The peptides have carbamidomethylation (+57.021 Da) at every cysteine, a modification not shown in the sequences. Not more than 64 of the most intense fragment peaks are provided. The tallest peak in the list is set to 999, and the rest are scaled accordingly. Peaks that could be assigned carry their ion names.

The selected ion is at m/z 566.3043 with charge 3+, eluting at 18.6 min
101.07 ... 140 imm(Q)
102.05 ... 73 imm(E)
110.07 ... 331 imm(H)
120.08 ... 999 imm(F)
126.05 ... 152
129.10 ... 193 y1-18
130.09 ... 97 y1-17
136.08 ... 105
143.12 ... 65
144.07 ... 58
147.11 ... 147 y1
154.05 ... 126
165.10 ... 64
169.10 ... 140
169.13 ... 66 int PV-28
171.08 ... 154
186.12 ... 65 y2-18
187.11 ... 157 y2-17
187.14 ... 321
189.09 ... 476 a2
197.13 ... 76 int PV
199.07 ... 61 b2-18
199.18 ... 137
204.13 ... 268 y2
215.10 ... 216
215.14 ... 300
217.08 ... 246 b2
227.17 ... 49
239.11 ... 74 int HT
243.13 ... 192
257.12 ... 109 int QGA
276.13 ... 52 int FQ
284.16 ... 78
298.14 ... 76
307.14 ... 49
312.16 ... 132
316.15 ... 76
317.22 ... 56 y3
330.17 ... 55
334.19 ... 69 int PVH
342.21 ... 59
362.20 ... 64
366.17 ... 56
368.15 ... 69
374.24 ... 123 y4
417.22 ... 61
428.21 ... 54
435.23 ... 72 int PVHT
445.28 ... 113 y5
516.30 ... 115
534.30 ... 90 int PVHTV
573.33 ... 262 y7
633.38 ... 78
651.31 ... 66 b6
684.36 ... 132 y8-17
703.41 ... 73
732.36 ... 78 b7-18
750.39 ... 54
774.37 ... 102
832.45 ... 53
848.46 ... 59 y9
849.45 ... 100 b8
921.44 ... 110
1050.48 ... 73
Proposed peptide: SEPVHTVVFQGAAGIGK, probability 99%
Mods: none
Chemical formula: C76H121N21O23
Calculated mass: 1695.8944 Da
Mass error: -2.0 ppm
Explained intensity: 58%
Backbone bonds with an ion: 9 of 16
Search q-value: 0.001
Species: Mus musculus
Termini: one end was not made by the enzyme
Order not fixed by the main ion series: S1-E2, P3-T6, F9-Q10, G11-A12

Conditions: The sample comes from Mus musculus. The peptides result from digestion with trypsin. How were the spectra acquired? On Q Exactive HF, using HCD.